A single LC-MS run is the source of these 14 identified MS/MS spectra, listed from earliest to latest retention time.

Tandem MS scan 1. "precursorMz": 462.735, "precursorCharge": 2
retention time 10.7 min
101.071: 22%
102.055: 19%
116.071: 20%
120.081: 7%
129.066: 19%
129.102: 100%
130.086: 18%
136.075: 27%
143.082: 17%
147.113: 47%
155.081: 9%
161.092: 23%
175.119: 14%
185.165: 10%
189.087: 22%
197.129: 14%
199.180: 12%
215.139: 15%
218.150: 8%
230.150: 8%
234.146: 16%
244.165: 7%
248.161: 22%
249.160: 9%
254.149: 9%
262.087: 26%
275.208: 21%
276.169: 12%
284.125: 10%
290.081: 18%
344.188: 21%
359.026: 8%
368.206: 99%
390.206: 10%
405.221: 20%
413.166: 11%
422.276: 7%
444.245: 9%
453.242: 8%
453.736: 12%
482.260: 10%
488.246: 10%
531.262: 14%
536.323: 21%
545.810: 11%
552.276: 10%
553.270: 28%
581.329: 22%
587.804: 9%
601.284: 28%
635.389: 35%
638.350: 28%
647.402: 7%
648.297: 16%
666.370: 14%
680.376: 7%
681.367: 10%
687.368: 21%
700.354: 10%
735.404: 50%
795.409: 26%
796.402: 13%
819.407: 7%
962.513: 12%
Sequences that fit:
* DC[+71.0371]VNFKK	very likely
Protein match: Saccharopine dehydrogenase (NADP(+), L-lysine-forming) (Celly_0913, F0RDJ7)
Peak labels: 120.081 -> imm(F), 129.102 -> y1-H2O, 130.086 -> y1-NH3, 147.113 -> y1, 262.087 -> a2, 275.208 -> y2, 290.081 -> b2, 405.221 -> y6^2, 422.276 -> y3, 536.323 -> y4, 635.389 -> y5

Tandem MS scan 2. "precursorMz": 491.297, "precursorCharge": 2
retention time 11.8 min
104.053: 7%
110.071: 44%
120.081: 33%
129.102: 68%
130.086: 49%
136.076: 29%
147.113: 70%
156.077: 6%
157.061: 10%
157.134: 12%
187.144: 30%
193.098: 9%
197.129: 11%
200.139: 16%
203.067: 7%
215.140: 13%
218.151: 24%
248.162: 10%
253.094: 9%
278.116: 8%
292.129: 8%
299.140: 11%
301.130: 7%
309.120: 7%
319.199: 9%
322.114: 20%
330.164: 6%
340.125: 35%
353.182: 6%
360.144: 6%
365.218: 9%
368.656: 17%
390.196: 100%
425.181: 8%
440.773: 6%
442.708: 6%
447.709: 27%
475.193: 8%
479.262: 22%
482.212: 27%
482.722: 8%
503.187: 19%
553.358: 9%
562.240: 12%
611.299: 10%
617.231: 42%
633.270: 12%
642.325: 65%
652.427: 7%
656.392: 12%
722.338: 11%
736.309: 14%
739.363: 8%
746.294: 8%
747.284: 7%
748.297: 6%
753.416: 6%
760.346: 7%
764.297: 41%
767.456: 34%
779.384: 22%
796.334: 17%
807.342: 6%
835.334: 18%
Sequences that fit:
* TIDVHIRK	near certain
Explained intensity: 29%
Protein match: Phosphate regulon transcriptional regulatory protein PhoB (Celly_0887, F0RD32)
Stretches of unproven order: H5-R7
Peak labels: 110.071 -> imm(H), 129.102 -> y1-H2O, 130.086 -> y1-NH3, 147.113 -> y1, 187.144 -> a2, 197.129 -> b2-H2O, 215.140 -> b2, 330.164 -> b3, 440.773 -> y7^2, 553.358 -> y4, 652.427 -> y5, 767.456 -> y6
Probably mixed in: SDHYNFAK, 2+, precursor 491.22. Ions: 203.067 -> b2, 218.151 -> y2, 340.125 -> b3, 365.218 -> y3, 479.262 -> y4, 503.187 -> b4, 617.231 -> b5, 642.325 -> y5, 764.297 -> b6, 779.384 -> y6, 835.334 -> b7

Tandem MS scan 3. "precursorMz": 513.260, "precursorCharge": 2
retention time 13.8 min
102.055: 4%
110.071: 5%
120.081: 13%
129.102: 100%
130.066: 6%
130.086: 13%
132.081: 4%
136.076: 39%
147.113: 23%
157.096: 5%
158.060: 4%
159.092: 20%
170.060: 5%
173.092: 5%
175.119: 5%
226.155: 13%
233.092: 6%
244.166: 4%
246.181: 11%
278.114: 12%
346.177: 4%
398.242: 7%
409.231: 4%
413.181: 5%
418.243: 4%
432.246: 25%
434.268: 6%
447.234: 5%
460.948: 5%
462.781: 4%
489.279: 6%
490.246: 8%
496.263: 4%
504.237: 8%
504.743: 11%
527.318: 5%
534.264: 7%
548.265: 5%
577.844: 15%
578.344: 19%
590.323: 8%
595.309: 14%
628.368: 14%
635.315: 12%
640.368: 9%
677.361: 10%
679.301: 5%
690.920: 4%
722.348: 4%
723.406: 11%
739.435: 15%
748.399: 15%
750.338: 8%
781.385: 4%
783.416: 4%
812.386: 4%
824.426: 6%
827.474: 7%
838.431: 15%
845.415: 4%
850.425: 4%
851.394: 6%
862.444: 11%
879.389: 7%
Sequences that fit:
* YNLTSHYK	near certain
Explained intensity: 39%
Protein match: Anthranilate synthase component 1 (Celly_0544, F0RA50)
Stretches of unproven order: H6-Y7
Peak labels: 110.071 -> imm(H), 129.102 -> y1-H2O, 130.086 -> y1-NH3, 136.076 -> imm(Y), 147.113 -> y1, 278.114 -> b2, 447.234 -> y3, 504.743 -> precursor-NH3^2, 534.264 -> y4, 635.315 -> y5, 748.399 -> y6, 845.415 -> y7-NH3, 862.444 -> y7
Probably mixed in: TGKVELPGPK, 2+, precursor 513.30. Ions: 244.166 -> y2, 398.242 -> y4, 628.368 -> b6, 640.368 -> y6, 739.435 -> y7

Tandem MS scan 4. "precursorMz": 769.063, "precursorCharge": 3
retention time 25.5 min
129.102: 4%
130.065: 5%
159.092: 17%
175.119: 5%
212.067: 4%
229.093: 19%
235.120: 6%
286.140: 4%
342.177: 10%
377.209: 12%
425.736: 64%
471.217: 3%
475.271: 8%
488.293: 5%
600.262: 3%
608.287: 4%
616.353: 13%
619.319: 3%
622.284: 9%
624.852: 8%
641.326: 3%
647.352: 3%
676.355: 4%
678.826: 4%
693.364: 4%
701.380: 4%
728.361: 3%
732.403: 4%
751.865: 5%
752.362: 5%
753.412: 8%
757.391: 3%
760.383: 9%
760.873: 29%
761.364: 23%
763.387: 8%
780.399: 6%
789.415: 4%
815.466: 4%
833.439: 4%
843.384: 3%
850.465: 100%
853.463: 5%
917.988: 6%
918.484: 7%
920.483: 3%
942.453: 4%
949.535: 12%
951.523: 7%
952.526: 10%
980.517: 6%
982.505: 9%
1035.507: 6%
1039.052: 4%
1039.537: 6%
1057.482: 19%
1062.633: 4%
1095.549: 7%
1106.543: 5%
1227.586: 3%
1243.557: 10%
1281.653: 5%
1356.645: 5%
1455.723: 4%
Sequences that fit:
* NNLEEKDVDWLVPHQANKR	near certain
Explained intensity: 69%
Protein match: Beta-ketoacyl-[acyl-carrier-protein] synthase III (fabH, F0RGR7)
Stretches of unproven order: A16-K18
Peak labels: 159.092 -> imm(W), 175.119 -> y1, 212.067 -> b2-NH3, 229.093 -> b2, 235.120 -> internal PH, 342.177 -> b3, 377.209 -> y6^2, 425.736 -> y7^2, 471.217 -> b4, 475.271 -> y8^2, 488.293 -> y4, 600.262 -> b5, 616.353 -> y5, 622.284 -> b10^2, 624.852 -> y10^2, 676.355 -> internal PHQANK, 678.826 -> b11^2, 728.361 -> b6, 753.412 -> y6, 763.387 -> precursor-NH3^3, 789.415 -> y13^2, 833.439 -> y7-NH3, 843.384 -> b7, 850.465 -> y7, 853.463 -> y14^2, 917.988 -> y15^2, 918.484 -> y15^2+i, 942.453 -> b8, 949.535 -> y8, 982.505 -> y16^2, 1039.052 -> y17^2, 1057.482 -> b9, 1243.557 -> b10, 1356.645 -> b11, 1455.723 -> b12

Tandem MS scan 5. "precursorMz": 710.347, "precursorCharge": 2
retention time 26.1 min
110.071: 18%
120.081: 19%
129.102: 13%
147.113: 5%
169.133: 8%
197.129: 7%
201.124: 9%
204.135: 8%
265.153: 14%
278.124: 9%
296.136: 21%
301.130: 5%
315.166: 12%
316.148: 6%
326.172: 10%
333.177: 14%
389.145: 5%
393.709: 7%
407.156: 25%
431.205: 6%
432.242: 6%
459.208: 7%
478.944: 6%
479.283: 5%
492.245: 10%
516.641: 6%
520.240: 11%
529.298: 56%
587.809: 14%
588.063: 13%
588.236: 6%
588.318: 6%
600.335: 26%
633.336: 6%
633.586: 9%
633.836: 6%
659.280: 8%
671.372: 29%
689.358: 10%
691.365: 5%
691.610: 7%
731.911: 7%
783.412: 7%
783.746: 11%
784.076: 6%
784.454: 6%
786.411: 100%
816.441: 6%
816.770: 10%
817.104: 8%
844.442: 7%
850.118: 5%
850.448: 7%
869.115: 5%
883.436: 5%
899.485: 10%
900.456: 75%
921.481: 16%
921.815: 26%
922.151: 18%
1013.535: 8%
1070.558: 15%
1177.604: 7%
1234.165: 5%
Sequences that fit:
* SDFGINPGSEQIR	very likely
Explained intensity: 34%
Protein match: Aconitate hydratase A (Celly_0466, F0R9H9)
Stretches of unproven order: S1-F3, G8-R13
Peak labels: 120.081 -> imm(F), 389.145 -> b4-H2O, 393.709 -> y7^2, 407.156 -> b4, 492.245 -> a5, 520.240 -> b5, 689.358 -> y6, 786.411 -> y7, 900.456 -> y8, 1013.535 -> y9, 1070.558 -> y10
Probably mixed in: ASHYEAPIRKPLVIGDKGYHDVTVDIAAPVEGK, 5+, precursor 709.98. Ions: 147.113 -> y1, 204.135 -> y2, 296.136 -> b3, 333.177 -> y3, 432.242 -> y4, 529.298 -> y5, 600.335 -> y6, 659.280 -> b6, 671.372 -> y7, 784.454 -> y8, 899.485 -> y9

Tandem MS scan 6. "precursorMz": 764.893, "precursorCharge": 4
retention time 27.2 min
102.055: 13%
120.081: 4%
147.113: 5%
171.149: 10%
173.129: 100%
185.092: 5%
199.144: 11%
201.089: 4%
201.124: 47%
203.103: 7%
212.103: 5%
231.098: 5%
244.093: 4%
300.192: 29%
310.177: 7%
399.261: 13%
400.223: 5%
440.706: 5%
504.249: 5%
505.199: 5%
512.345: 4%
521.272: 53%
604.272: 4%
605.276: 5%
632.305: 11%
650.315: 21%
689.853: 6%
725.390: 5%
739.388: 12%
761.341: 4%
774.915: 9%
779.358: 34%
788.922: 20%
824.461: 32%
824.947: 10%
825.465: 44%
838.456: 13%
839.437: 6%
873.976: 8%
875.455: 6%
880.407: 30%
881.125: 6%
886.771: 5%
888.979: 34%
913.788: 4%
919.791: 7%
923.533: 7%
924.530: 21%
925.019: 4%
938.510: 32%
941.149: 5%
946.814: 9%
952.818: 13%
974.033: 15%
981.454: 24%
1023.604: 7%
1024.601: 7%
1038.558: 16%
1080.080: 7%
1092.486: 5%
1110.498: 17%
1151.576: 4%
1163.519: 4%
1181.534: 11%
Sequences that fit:
* SIVVLNEEGKVIHTEQVAETTEEPNYK	near certain
Explained intensity: 71%
Protein match: Thiol peroxidase (tpx, F0RDA7)
Stretches of unproven order: S1-I2, N6-E15, P24-N25
Peak labels: 102.055 -> imm(E), 147.113 -> y1, 171.149 -> internal VV-CO, 173.129 -> a2, 185.092 -> internal TT-H2O, 199.144 -> internal VV, 201.089 -> internal AE, 201.124 -> b2, 203.103 -> internal TT, 212.103 -> internal PN, 231.098 -> internal TE, 244.093 -> internal NE, 300.192 -> b3, 310.177 -> y2, 399.261 -> b4, 440.706 -> y7^2, 504.249 -> y4-NH3, 512.345 -> b5, 521.272 -> y4, 632.305 -> y5-H2O, 650.315 -> y5, 761.341 -> y6-H2O, 779.358 -> y6, 824.947 -> b15^2, 880.407 -> y7, 886.771 -> y23^3, 888.979 -> b16^2, 919.791 -> y24^3, 938.510 -> b17^2, 952.818 -> y25^3, 974.033 -> b18^2, 981.454 -> y8, 1038.558 -> b19^2, 1080.080 -> b20-H2O^2, 1092.486 -> y9-H2O, 1110.498 -> y9, 1163.519 -> y10-H2O, 1181.534 -> y10

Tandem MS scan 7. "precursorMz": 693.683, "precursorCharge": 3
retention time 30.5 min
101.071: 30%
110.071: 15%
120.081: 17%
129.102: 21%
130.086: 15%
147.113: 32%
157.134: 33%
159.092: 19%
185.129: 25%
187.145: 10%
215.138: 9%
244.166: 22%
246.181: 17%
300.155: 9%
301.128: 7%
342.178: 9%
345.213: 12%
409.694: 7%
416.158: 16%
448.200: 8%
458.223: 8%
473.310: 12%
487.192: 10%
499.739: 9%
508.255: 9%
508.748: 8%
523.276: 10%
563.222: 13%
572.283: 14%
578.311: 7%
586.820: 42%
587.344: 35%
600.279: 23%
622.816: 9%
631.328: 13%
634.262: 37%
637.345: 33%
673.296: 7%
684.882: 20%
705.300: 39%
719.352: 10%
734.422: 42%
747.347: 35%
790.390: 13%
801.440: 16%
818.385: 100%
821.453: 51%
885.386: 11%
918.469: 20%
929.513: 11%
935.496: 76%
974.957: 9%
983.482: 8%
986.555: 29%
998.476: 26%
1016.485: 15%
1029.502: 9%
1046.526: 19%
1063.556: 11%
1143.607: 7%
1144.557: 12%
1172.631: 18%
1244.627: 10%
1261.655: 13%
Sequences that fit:
* IADYHFAPTQNSFNNLVK	near certain
Explained intensity: 67%
Protein match: UDP-N-acetylglucosamine 2-epimerase (non-hydrolyzing) (Celly_2629, F0R9V1)
Stretches of unproven order: Y4-H5, F13-N14, N15-L16
Peak labels: 101.071 -> imm(Q), 110.071 -> imm(H), 120.081 -> imm(F), 129.102 -> y1-H2O, 130.086 -> y1-NH3, 147.113 -> y1, 157.134 -> a2, 185.129 -> b2, 246.181 -> y2, 300.155 -> b3, 301.128 -> internal YH, 342.178 -> internal NNL, 409.694 -> b7^2, 416.158 -> internal DYH, 448.200 -> internal YHF, 458.223 -> b8^2, 473.310 -> y4, 487.192 -> internal ADYH, 499.739 -> b9-H2O^2, 508.748 -> b9^2, 523.276 -> y9-H2O^2, 563.222 -> internal DYHF, 572.283 -> a5, 600.279 -> b5, 622.816 -> y11-NH3^2, 631.328 -> y11^2, 719.352 -> a6, 734.422 -> y6, 747.347 -> b6, 790.390 -> a7, 818.385 -> b7, 821.453 -> y7, 918.469 -> y8-NH3, 935.496 -> y8, 974.957 -> y17-NH3^2, 983.482 -> y17^2, 998.476 -> b9-H2O, 1016.485 -> b9, 1046.526 -> y9-NH3, 1063.556 -> y9, 1244.627 -> y11-NH3, 1261.655 -> y11

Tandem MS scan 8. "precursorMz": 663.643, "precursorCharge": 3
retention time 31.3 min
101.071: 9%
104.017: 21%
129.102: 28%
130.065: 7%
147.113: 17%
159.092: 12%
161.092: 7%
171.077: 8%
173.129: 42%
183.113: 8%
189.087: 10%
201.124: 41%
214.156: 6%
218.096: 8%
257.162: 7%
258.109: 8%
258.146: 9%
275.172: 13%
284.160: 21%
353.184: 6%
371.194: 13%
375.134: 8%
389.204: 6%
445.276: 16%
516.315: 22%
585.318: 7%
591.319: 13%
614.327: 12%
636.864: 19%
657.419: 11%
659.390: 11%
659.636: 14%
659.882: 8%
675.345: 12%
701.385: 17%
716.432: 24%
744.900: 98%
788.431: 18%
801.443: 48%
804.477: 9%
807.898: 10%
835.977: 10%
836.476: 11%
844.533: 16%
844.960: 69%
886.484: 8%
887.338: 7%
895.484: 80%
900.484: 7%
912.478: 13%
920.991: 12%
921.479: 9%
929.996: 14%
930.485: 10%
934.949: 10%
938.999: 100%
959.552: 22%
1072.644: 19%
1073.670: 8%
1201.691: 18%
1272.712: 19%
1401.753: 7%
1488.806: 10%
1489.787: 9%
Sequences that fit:
* C[+71.0371]AEPKGDDWQINEWVK	very likely
Protein match: 2,3,4,5-tetrahydropyridine-2,6-dicarboxylate N-succinyltransferase (Celly_0077, F0RFH0)
Peak labels: 101.071 -> imm(Q), 129.102 -> y1-H2O, 147.113 -> y1, 159.092 -> imm(W), 218.096 -> a2, 375.134 -> b3, 675.345 -> y5, 788.431 -> y6, 807.898 -> y13^2
Probably mixed in: ISTSLSEAELDKSIAGLQK, 3+, precursor 664.03. Ions: 201.124 -> b2, 275.172 -> y2, 389.204 -> b4, 445.276 -> y4, 516.315 -> y5, 716.432 -> y7, 959.552 -> y9, 1072.644 -> y10, 1272.712 -> y12, 1401.753 -> y13

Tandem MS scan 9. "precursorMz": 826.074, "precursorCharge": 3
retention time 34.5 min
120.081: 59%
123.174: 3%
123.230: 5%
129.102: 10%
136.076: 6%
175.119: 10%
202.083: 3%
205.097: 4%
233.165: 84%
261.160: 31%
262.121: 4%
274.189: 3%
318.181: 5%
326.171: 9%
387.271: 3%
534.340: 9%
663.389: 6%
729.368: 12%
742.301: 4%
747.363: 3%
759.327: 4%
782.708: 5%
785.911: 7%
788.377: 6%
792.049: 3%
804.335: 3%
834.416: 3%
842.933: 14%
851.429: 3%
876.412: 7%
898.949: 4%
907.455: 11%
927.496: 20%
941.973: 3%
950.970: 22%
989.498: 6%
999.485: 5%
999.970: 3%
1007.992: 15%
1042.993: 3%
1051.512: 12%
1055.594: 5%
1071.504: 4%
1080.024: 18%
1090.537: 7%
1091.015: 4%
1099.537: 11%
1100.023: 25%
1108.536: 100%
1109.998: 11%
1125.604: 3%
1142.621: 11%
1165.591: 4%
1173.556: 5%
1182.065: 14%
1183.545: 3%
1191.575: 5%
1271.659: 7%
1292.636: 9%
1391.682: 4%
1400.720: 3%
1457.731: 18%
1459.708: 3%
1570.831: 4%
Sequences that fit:
* LFGGSNSENLGEESKTYEFLVR	near certain
Explained intensity: 83%
Protein match: Bacterial membrane protein YfhO (Celly_2726, F0RAI0)
Stretches of unproven order: T16-Y17
Peak labels: 120.081 -> imm(F), 136.076 -> imm(Y), 175.119 -> y1, 202.083 -> internal SN, 205.097 -> internal FG, 233.165 -> a2, 261.160 -> b2, 262.121 -> internal FGG, 274.189 -> y2, 318.181 -> b3, 387.271 -> y3, 534.340 -> y4, 663.389 -> y5, 729.368 -> y12^2, 785.911 -> y13^2, 788.377 -> y21^3, 834.416 -> y14-NH3^2, 842.933 -> y14^2, 898.949 -> y15-NH3^2, 907.455 -> y15^2, 927.496 -> y7, 941.973 -> y16-H2O^2, 950.970 -> y16^2, 999.485 -> y17-NH3^2, 1007.992 -> y17^2, 1042.993 -> y18-NH3^2, 1051.512 -> y18^2, 1055.594 -> y8, 1071.504 -> y19-NH3^2, 1080.024 -> y19^2, 1099.537 -> y20-H2O^2, 1100.023 -> y20-NH3^2, 1108.536 -> y20^2, 1125.604 -> y9-NH3, 1142.621 -> y9, 1173.556 -> y21-NH3^2, 1182.065 -> y21^2, 1271.659 -> y10, 1400.720 -> y11, 1457.731 -> y12, 1570.831 -> y13

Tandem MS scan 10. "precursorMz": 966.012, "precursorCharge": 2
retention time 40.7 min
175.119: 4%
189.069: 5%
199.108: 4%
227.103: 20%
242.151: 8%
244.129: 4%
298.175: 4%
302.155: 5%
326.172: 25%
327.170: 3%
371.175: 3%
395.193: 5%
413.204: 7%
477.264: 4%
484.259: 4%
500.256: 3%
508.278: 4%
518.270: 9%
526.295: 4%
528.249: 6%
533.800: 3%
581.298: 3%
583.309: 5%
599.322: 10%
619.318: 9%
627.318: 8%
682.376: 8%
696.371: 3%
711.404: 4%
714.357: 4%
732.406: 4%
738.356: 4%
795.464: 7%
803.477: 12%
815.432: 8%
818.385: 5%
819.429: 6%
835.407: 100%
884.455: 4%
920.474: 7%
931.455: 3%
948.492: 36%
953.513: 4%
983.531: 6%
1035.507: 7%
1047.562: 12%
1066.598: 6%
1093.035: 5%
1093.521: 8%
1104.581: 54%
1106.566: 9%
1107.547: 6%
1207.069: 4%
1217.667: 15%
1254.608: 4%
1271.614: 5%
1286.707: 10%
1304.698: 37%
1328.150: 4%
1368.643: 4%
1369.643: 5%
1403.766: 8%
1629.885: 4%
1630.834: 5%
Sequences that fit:
* MGLPEVSLGVIPGYGGTQR	near certain
Explained intensity: 66%
Protein match: Enoyl-CoA hydratase (Celly_1624, F0RAA4)
Stretches of unproven order: M1-G2, P4-E5, G13-Y14, G15-Q18
Peak labels: 175.119 -> y1, 189.069 -> b2, 199.108 -> internal PE-CO, 227.103 -> internal PE, 302.155 -> b3, 326.172 -> internal PEV, 413.204 -> internal PEVS, 500.256 -> y5-H2O, 518.270 -> y5, 528.249 -> b5, 583.309 -> internal PEVSLG, 599.322 -> a6, 627.318 -> b6, 714.357 -> b7, 738.356 -> y7, 815.432 -> y16^2, 818.385 -> y8-NH3, 835.407 -> y8, 884.455 -> b9, 948.492 -> y9, 983.531 -> b10, 1047.562 -> y10, 1104.581 -> y11, 1217.667 -> y12, 1304.698 -> y13, 1403.766 -> y14

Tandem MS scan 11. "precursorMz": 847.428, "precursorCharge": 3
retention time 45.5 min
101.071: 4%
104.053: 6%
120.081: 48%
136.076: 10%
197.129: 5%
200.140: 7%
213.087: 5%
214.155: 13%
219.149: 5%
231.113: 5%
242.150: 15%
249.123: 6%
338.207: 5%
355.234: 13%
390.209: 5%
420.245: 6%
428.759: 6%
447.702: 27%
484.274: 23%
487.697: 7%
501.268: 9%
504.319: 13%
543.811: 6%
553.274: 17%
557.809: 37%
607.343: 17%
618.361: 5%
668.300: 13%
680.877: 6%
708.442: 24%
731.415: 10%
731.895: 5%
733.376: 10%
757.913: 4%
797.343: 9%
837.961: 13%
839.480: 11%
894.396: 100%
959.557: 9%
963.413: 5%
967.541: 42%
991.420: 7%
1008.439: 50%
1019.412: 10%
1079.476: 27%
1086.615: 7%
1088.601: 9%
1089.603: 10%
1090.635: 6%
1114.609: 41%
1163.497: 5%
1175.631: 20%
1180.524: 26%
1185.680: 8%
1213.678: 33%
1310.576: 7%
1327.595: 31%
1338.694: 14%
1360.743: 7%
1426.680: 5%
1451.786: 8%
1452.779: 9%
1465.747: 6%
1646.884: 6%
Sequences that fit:
* LRLPLDMQFVFTANPEDYTNR	near certain
Explained intensity: 72%
Protein match: Magnesium chelatase subunit Chll (Celly_2532, F0RIK5)
Stretches of unproven order: L1-D6, T19-R21
Peak labels: 101.071 -> imm(Q), 104.053 -> imm(M), 120.081 -> imm(F), 136.076 -> imm(Y), 231.113 -> internal FT-H2O, 249.123 -> internal FT, 390.209 -> y3, 420.245 -> b7^2, 447.702 -> y7^2, 484.274 -> b8^2, 553.274 -> y4, 557.809 -> b9^2, 607.343 -> b10^2, 668.300 -> y5, 680.877 -> b11^2, 708.442 -> b6, 757.913 -> b13-H2O^2, 797.343 -> y6, 839.480 -> b7, 894.396 -> y7, 967.541 -> b8, 991.420 -> y8-NH3, 1008.439 -> y8, 1079.476 -> y9, 1086.615 -> a9, 1114.609 -> b9, 1163.497 -> y10-NH3, 1180.524 -> y10, 1185.680 -> a10, 1213.678 -> b10, 1310.576 -> y11-NH3, 1327.595 -> y11, 1360.743 -> b11, 1646.884 -> b14

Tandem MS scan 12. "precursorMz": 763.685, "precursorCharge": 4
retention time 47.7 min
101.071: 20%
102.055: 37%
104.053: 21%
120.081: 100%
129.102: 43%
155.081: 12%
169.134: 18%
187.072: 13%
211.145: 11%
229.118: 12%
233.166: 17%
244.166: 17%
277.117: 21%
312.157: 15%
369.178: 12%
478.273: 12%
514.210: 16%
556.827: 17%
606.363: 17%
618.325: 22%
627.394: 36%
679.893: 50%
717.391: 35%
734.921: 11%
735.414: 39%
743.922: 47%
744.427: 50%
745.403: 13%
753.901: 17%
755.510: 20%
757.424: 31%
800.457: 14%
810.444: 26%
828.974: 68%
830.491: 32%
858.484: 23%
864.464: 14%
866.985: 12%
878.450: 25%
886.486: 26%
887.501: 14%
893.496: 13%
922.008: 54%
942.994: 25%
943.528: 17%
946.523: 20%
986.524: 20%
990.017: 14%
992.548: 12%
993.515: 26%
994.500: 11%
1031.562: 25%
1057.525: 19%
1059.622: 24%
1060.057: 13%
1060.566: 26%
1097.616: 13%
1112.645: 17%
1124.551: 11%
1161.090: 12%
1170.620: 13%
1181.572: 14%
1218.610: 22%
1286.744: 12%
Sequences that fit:
* FLQNNKIPLVIDADALNIISENKDLLK	very likely
Explained intensity: 32%
Protein match: Bifunctional NAD(P)H-hydrate repair enzyme (nnrE, F0RHG2)
Stretches of unproven order: F1-K6, V10-I11, A13-L16, N17-I18, S20-K27
Peak labels: 101.071 -> imm(Q), 102.055 -> imm(E), 120.081 -> imm(F), 129.102 -> y1-H2O, 233.166 -> a2, 478.273 -> b8^2, 745.403 -> b6, 828.974 -> y15^2, 830.491 -> a7, 858.484 -> b7, 886.486 -> y16^2, 946.523 -> y8, 992.548 -> y18^2, 1059.622 -> y9, 1097.616 -> y20^2, 1286.744 -> y11

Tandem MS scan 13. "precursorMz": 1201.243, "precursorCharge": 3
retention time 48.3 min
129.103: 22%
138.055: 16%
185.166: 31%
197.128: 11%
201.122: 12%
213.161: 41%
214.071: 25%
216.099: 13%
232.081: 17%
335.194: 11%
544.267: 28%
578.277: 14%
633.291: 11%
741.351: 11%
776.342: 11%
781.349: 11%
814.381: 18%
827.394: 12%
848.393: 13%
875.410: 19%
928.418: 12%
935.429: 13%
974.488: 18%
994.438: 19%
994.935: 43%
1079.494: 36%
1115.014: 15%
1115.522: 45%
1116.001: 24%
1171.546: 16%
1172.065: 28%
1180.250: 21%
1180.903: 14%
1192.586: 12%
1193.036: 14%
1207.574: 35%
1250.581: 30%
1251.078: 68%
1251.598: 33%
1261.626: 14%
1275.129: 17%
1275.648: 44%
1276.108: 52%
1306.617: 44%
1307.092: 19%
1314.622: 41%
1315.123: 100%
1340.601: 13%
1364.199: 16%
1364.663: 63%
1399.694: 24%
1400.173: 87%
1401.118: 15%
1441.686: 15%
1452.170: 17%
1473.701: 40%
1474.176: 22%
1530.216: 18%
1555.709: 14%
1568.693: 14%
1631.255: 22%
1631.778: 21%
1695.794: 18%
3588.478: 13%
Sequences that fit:
* VLESDLM(ox)AVQSALAGIGYDTGRYEGFTYGGESTK	very likely
Explained intensity: 36%
Protein match: TonB-dependent receptor plug (Celly_0308, F0RHN4)
Stretches of unproven order: V1-L2, E3-D5, L6-M7, S11-A12, G15-I16, G17-T27, G29-E31, S32-K34
Peak labels: 129.103 -> y1-H2O, 185.166 -> a2, 213.161 -> b2, 335.194 -> y3, 544.267 -> b5, 578.277 -> y6, 741.351 -> y7, 875.410 -> b8, 974.488 -> b9, 994.438 -> y18^2, 994.935 -> y18^2+i, 1079.494 -> y20^2, 1115.014 -> y21^2, 1171.546 -> y22^2, 1250.581 -> y24^2, 1251.078 -> y24^2+i, 1314.622 -> y25^2, 1315.123 -> y25^2+i, 1399.694 -> y27^2

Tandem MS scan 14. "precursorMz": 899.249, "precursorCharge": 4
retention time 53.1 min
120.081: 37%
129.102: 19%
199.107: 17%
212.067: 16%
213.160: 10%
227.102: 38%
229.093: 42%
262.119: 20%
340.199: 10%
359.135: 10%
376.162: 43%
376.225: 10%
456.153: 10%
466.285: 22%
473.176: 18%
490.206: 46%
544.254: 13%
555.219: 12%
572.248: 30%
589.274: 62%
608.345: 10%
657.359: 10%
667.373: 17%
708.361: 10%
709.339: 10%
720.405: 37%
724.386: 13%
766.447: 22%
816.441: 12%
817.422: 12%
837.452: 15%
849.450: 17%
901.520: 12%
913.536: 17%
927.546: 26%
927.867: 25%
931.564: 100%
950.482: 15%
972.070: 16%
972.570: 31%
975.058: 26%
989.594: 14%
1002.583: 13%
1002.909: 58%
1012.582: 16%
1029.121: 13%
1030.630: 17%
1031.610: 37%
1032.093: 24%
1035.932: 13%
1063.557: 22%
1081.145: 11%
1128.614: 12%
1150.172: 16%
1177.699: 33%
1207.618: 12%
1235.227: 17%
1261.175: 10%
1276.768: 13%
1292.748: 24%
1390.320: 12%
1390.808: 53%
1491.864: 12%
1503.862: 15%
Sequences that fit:
* NNFNVPEPVDGIEILPNKIDVVFVPLLAFDKK	very likely
Explained intensity: 42%
Protein match: 5-formyltetrahydrofolate cyclo-ligase (Celly_1074, F0REU8)
Stretches of unproven order: P6-L15, P16-V21, P25-L27, A28-K32
Peak labels: 120.081 -> imm(F), 129.102 -> y1-H2O, 212.067 -> b2-NH3, 229.093 -> b2, 340.199 -> internal PNK, 359.135 -> b3-NH3, 376.162 -> b3, 466.285 -> y8^2, 473.176 -> b4-NH3, 490.206 -> b4, 572.248 -> b5-NH3, 589.274 -> b5, 608.345 -> y5, 657.359 -> internal PLLAFD, 931.564 -> y8, 972.070 -> y17^2, 972.570 -> y17^2+i, 1030.630 -> y9, 1177.699 -> y10, 1276.768 -> y11

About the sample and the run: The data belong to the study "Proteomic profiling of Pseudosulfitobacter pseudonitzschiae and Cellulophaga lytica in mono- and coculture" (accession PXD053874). Organisms in this study: Cellulophaga lytica and Pseudosulfitobacter pseudonitzschiae. The sample: material: cells from agar colonies; medium: RMAR agar (1.2% agar). The protease used was trypsin. The instrument was Orbitrap Exploris 480, and the fragmentation method was HCD.